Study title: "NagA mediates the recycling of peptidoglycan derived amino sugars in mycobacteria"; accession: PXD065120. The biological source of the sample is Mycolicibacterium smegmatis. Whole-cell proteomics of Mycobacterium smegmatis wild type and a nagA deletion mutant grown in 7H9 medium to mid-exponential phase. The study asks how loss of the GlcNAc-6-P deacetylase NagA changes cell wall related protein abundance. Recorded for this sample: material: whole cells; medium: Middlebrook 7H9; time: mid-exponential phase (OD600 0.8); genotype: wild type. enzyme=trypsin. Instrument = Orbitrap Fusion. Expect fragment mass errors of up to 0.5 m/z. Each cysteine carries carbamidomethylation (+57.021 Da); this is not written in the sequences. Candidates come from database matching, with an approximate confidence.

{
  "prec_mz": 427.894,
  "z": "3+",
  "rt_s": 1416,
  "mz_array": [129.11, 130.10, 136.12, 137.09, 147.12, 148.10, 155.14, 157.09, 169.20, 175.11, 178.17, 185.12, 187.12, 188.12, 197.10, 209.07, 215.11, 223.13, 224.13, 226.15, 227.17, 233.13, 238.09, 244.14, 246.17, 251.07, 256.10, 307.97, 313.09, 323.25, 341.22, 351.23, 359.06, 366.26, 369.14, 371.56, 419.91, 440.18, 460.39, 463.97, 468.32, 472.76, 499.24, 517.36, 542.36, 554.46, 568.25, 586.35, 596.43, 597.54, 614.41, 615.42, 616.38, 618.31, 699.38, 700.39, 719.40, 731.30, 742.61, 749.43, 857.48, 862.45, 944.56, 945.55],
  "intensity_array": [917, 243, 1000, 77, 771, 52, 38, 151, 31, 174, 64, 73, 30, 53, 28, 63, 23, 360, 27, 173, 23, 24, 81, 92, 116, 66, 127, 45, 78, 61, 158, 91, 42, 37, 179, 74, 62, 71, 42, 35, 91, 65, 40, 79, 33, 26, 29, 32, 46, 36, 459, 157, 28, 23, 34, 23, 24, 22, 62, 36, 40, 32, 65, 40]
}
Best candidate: SSYSDKPGTIVK
Certainty: very strong
Chemical formula: C56H92N14O20
Theoretical neutral mass: 1280.6612 Da
Cleavages seen: 9 of 11
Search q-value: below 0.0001
Organism: Mycolicibacterium smegmatis
Residues whose order the peaks leave open: T9-I10
Explained peaks: 147.12 y1 | 246.17 y2 | 460.39 y4 | 517.36 y5 | 614.41 y6 | 742.61 y7 | 857.48 y8 | 944.56 y9 | 472.76 y9++ | 554.46 y10++ | 175.11 b2 | 129.11 y1-H2O | 341.22 y3-H2O | 596.43 y6-H2O | 157.09 b2-H2O | 136.12 immonium Y | 615.42 y6 13C | 945.55 y9 13C